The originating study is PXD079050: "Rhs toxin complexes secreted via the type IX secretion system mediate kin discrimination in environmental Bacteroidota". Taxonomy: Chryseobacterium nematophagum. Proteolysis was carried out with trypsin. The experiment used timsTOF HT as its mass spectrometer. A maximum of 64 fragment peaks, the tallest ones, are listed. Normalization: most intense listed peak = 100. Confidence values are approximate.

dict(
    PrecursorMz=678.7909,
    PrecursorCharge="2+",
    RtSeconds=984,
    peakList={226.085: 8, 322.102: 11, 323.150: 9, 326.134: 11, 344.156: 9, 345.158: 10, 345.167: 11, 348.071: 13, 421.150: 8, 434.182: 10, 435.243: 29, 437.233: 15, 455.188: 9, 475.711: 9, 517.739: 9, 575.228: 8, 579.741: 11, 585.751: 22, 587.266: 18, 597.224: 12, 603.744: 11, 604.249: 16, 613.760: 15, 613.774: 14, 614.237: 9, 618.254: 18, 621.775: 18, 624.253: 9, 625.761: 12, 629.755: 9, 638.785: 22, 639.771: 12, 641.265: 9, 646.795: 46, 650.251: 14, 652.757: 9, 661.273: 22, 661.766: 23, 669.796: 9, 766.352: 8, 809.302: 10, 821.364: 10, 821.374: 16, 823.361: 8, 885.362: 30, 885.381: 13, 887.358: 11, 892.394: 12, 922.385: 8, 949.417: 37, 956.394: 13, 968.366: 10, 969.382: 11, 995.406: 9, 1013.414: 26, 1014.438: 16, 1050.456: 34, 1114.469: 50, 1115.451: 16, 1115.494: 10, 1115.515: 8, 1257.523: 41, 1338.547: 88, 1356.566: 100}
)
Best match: NQTGAGM[Oxidation]MDC[Carbamidomethyl]KK
Assignment confidence: low, 55%
Other candidates: NQTGAGMM[Oxidation]DC[Carbamidomethyl]KK [low, 40%]
The site of the modification is ambiguous.
Taxon: Chryseobacterium nematophagum
Peak identities for the leading candidate: y3 at 435.243, y7 at 885.362, y8 at 956.394, y9 at 1013.414, y10 at 1114.469, y11++ at 621.775, b3 at 344.156, y7-CH4SO at 821.364, y7-H2O++ at 434.182, y9-CH4SO at 949.417, y9-H2O at 995.406, b2-NH3 at 226.085, b5-NH3 at 455.188, b11-NH3++ at 597.224, parent-H2O++ at 669.796, parent at 1356.566